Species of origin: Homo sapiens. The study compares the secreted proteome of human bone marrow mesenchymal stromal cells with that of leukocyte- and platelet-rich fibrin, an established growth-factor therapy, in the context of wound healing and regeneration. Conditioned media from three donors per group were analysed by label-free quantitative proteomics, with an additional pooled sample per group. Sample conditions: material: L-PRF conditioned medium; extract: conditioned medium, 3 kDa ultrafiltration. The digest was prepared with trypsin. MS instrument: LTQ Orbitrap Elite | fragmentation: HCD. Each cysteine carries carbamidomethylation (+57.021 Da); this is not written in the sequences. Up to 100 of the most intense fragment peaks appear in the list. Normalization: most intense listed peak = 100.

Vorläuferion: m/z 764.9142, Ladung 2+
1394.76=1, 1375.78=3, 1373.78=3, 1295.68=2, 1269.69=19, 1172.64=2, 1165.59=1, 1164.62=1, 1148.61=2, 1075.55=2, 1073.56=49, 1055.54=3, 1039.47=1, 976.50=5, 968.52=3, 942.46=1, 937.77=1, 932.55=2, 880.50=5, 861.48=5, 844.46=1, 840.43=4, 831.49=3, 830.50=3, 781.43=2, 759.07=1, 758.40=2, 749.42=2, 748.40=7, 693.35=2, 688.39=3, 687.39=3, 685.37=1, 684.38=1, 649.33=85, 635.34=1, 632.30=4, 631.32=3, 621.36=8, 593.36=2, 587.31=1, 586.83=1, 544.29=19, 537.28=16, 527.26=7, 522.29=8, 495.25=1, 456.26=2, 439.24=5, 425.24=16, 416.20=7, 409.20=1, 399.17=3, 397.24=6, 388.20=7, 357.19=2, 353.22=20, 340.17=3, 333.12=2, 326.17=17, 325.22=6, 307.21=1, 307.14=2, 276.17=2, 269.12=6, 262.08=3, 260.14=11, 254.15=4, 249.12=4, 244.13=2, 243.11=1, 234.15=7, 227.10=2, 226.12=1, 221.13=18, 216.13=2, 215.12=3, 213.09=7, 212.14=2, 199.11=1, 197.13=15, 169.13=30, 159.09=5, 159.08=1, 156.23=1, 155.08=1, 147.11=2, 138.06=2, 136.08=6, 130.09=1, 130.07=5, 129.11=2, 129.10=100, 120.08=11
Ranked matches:
#1 MKPVPDLVPGNFKS (prob. 98%)
Formula: C70H113N17O19S; Calculated mass: 1527.8119 Da; Mass error: +1.2 ppm; Taxon: Homo sapiens; Observed mass: 1527.814 Da; Specificity: one end was not made by the enzyme
Ion assignments: 649.33 [y6], 1073.56 [y10], 544.29 [int(PGNFK)], 1269.69 [y12], 326.17 [int(PDL)], 537.28 [y10^2+], 425.24 [int(VPDL)], 120.08 [imm(F)], 260.14 [b2], 522.29 [int(PVPDL)], 621.36 [int(PVPDLV)], 416.20 [int(PGNF)], 748.40 [y7], 234.15 [y2], 325.22 [int(KPV)], 269.12 [int(PGN)], 439.24 [b4-NH3], 861.48 [y8], 976.50 [y9], 880.50 [b8], 632.30 [y6-NH3], 254.15 [int(VPG)], 631.32 [y6-H2O], 340.17 [b3-NH3], 1055.54 [y10-H2O], 1172.64 [y11], 1295.68 [b12], 456.26 [b4], 216.13 [y2-H2O], 357.19 [b3], 1148.61 [b11], 781.43 [b7], 495.25 [y4], 635.34 [y12^2+], 243.11 [b2-NH3], 844.46 [y8-NH3]